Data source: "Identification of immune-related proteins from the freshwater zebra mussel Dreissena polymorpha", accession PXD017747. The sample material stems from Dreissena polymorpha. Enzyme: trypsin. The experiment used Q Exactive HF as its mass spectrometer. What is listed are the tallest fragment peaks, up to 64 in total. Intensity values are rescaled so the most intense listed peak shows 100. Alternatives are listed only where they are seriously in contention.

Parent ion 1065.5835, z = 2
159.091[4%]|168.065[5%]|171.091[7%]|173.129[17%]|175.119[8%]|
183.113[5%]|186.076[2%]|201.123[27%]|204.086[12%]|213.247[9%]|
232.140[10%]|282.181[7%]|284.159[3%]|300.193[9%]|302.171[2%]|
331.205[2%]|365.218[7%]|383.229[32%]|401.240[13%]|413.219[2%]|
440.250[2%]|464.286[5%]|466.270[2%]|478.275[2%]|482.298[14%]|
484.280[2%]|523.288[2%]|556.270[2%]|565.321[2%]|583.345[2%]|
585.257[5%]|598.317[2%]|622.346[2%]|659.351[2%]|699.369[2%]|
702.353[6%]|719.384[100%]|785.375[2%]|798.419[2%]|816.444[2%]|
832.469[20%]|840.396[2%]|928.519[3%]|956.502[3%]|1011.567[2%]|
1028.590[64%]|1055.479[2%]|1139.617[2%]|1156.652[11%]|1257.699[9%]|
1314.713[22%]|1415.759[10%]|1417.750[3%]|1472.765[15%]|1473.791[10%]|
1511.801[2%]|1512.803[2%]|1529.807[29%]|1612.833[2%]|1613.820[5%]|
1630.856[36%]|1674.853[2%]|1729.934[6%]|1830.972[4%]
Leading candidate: TVVTVTGGTGTQPVLPGSFVGR
Match confidence: 99%
Monoisotopic mass: 2129.1481 Da | Precursor error: +2.1 ppm | Share of listed intensity explained: 81% | Cleavages seen: 16 of 21 | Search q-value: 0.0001 | Protein match: Chitin-binding type-2 domain-containing protein (DPMN_064731, A0A9D4CE42) | Protein positions: 1192-1213
What each peak is:
- a2, 173.129
- y1, 175.119
- b2-H2O, 183.113
- b2, 201.123
- y2, 232.140
- b3-H2O, 282.181
- int TVT-H2O, 284.159
- b3, 300.193
- int TVT, 302.171
- y3, 331.205
- b4-H2O, 383.229
- b4, 401.240
- int PVLPG, 464.286
- y4, 478.275
- b5-H2O, 482.298
- b6-H2O, 583.345
- y7-NH3, 702.353
- y7, 719.384
- b9, 816.444
- y8, 832.469
- b11-H2O, 956.502
- y10-NH3, 1011.567
- y10, 1028.590
- y11-NH3, 1139.617
- y11, 1156.652
- y12, 1257.699
- y13, 1314.713
- y14, 1415.759
- y16-H2O, 1511.801
- y16-H2O iso1, 1512.803
- y16, 1529.807
- y17-H2O, 1612.833
- y17-NH3, 1613.820
- y17, 1630.856
- y18, 1729.934
- y19, 1830.972